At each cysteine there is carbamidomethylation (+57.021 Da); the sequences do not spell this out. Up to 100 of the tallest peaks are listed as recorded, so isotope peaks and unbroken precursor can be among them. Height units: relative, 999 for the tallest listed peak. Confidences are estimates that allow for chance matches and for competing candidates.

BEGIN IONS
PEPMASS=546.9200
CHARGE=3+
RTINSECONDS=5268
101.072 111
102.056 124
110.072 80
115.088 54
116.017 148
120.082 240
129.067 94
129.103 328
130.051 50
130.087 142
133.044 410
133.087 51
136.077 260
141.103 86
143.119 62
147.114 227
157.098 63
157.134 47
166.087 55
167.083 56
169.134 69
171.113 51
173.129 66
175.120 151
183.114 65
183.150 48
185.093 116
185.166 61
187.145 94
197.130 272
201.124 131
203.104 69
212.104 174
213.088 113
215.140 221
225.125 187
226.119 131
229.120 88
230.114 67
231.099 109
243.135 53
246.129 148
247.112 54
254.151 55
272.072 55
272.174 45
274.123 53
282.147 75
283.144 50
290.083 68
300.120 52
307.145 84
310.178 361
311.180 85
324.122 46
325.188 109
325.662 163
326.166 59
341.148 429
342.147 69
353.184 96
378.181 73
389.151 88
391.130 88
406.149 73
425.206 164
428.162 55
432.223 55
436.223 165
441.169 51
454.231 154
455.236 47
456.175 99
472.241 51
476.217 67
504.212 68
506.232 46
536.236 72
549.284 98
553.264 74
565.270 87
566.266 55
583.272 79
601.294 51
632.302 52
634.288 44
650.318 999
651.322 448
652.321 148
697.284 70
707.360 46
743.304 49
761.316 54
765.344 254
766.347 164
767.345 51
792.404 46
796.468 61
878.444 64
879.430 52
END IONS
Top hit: ELGATECIN[Deamidated]PQDYK
Chance of being right: 0.99
Also possible: n/a
Molecular formula: C69H107N17O27S
Error: +8.5 ppm
Cleavages seen: 9 of 13
Neutral mass: 1637.738 Da
Stretches of unproven order: E1-L2, G3-T5, E6-C7
Peaks accounted for: 650.318 y5, 651.322 y5+i, 341.148 int N[Deamidated]PQ, 133.044 imm C(cam), 310.178 y2, 129.103 y1-H2O, 136.077 imm Y, 765.344 y6, 147.114 y1, 215.140 a2, 225.125 b2-H2O, 212.104 int GAT-H2O, 766.347 y6+i, 425.206 y3, 325.662 y5²⁺, 454.231 b5-H2O, 652.321 y5+2i, 130.087 y1-NH3, 102.056 a1, 101.072 imm Q, 456.175 int N[Deamidated]PQD, 353.184 b4-H2O, 389.151 int CIN[Deamidated], 391.130 int TEC, 311.180 y2+i, 583.272 b6-H2O, 282.147 b3-H2O, 553.264 y4, 536.236 y4-NH3, 342.147 int N[Deamidated]PQ+i, 504.212 int TECI, 230.114 int GAT, 326.166 y5²⁺+i, 761.316 b7, 243.135 b2, 632.302 y5-H2O, 472.241 b5, 767.345 y6+2i, 743.304 b7-H2O, 455.236 b5-H2O+i

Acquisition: Sample: Homo sapiens. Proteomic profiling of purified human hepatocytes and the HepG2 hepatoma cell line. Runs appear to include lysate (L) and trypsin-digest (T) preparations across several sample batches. Sample details: method: Q Exactive, LC-MS/MS. Digestion was done with trypsin. Fragmentation mode: HCD.